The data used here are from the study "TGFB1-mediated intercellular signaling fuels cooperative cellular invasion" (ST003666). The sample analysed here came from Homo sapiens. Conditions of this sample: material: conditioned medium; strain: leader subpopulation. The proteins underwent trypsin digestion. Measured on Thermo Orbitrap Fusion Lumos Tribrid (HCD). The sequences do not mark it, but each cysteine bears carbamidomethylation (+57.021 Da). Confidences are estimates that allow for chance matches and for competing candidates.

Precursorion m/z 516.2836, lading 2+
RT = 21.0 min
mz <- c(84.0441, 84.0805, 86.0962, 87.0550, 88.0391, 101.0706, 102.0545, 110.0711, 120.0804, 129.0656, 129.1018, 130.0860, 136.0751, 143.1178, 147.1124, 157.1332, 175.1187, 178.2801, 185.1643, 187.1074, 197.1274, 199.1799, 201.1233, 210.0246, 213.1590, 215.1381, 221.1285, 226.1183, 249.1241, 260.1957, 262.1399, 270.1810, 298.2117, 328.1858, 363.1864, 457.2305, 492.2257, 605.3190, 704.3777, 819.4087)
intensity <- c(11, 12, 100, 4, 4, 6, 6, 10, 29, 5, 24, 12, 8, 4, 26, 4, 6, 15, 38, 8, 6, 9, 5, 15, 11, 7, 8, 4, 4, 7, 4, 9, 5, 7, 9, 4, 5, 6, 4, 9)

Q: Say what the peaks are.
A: 147.1124 y1 +K; 262.1399 y2 +D; 363.1864 y3 +T; 492.2257 y4 +E; 605.3190 y5 +L; 704.3777 y6 +V; 819.4087 y7 +D; 213.1590 b2 +VI; 328.1858 b3 +D; 129.1018 y1-H2O; 130.0860 y1-NH3; 185.1643 a2; 457.2305 internal-DVLE; 84.0441 imm E-H2O; 84.0805 imm K-NH3; 86.0962 imm L/I; 88.0391 imm D; 102.0545 imm E

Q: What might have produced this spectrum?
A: VIDVLETDK
Match confidence: 0.99
Not ruled out: n/a

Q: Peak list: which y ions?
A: y1, y2, y3, y4, y5, y6 and y7.

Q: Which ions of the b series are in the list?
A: b2 and b3.

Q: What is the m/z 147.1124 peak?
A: At m/z 147.1124: y1, corresponding to the last residue (K), charge 1+.